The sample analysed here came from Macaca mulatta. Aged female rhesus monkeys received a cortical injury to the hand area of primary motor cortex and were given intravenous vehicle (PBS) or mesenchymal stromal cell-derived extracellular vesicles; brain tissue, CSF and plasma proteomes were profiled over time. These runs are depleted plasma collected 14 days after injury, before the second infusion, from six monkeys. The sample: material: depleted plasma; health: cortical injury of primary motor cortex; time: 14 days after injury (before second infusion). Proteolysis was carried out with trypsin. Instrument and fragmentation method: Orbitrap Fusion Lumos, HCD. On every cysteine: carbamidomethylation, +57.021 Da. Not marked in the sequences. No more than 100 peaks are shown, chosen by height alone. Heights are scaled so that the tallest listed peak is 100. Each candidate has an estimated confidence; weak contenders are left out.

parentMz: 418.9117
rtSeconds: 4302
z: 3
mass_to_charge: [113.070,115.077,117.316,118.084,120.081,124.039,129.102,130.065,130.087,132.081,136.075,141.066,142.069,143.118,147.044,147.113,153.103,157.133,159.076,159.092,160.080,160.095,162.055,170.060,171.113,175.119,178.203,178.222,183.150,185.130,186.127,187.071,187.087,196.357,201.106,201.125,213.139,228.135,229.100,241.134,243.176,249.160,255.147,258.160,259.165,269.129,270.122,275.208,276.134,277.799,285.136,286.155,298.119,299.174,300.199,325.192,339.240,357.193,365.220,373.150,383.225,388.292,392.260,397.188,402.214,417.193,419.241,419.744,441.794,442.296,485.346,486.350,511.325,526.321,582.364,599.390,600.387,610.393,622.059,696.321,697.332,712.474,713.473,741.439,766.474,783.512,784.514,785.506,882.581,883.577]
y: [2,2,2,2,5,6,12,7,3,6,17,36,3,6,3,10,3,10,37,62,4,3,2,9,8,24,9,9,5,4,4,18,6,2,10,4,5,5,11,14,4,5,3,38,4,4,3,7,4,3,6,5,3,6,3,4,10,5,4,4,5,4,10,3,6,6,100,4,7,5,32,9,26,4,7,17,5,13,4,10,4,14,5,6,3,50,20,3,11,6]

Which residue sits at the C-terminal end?
K, lysine.

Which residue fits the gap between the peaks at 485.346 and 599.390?
The gap amounts to 114.044; the matching residue is asparagine (N) at residue mass 114.043.

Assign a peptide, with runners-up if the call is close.
GEWVALNPLKK (confidence 99%)

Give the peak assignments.
147.113 is y1; 275.208 is y2; 388.292 is y3; 485.346 is y4; 243.176 is y4++; 599.390 is y5; 300.199 is y5++; 712.474 is y6; 783.512 is y7; 392.260 is y7++; 882.581 is y8; 441.794 is y8++; 187.071 is b2; 373.150 is b3; 129.102 is y1-H2O; 130.087 is y1-NH3; 582.364 is y5-NH3; 766.474 is y7-NH3; 526.321 is y9-NH3++; 159.076 is a2; 143.118 is VA-CO internal; 157.133 is AL-CO internal; 171.113 is VA internal; 185.130 is AL internal; 228.135 is LN internal; 258.160 is WV-CO internal; 286.155 is WV internal; 299.174 is ALN internal; 339.240 is PLK internal; 357.193 is WVA internal; 159.092 is immonium W; 160.080 is a2 M+1; 160.095 is immonium W M+1; 259.165 is WV-CO internal M+1; 442.296 is y8++ M+1; 486.350 is y4 M+1; 713.473 is y6 M+1; 784.514 is y7 M+1; 883.577 is y8 M+1

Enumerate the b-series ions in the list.
b2 and b3.

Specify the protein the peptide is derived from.
Complement factor H (CFH, H9H3P6), residues 69 to 79 (not unique: other genes encoding it, 2).

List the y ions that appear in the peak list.
y1, y2, y3, y4, y5, y6, y7 and y8.